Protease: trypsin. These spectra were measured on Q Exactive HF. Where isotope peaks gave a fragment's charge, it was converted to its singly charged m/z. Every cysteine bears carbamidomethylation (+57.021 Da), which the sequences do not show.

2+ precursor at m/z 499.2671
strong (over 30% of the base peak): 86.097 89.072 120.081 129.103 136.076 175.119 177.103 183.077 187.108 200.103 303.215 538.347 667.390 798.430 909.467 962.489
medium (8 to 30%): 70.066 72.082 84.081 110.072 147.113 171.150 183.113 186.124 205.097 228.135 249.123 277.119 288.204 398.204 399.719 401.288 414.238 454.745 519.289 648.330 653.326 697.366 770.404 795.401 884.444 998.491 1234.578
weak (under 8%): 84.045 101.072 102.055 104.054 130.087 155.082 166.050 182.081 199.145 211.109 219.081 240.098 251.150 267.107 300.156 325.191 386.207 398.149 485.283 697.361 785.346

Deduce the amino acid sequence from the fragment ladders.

The precursor sits at m/z 499.2671 with charge 2+, so the neutral mass is 996.520 Da.

The y series goes from the C-terminus, and its starting value is water plus a proton (19.018):
y1 175.119: +156.101 = R
y2 288.204: +113.085 = L/I
y3 401.288: +113.084 = L/I
y4 538.347: +137.059 = H
y5 667.390: +129.043 = E
y6 798.430: +131.040 = M
Delta (MH+ - last y): 199.10 = maybe A + Q; order not shown

That gives [199.10]MEHLLR; these steps do not settle the rest. Any L could be I.

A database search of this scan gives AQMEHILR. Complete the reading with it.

AQ accounts for the 199.10 gap (calc. 199.096).
Peptide mass: 996.517 Da (calculated).

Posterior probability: 99%
What each peak is: 84.05 E-H2O immonium | 86.10 L/I immonium | 101.07 Q immonium | 102.06 E immonium | 104.05 M immonium | 110.07 H immonium | 175.12 y(1)+ | 183.08 b(2)-NH3+ | 200.10 b(2)+ | 251.15 internal-HI | 288.20 y(2)+ | 325.19 y(5)-H2O++ | 398.15 internal-MEH | 399.72 y(6)++ | 401.29 y(3)+ | 454.75 y(7)-H2O++ | 538.35 y(4)+ | 667.39 y(5)+ | 798.43 y(6)+ | 909.47 y(7)-NH3+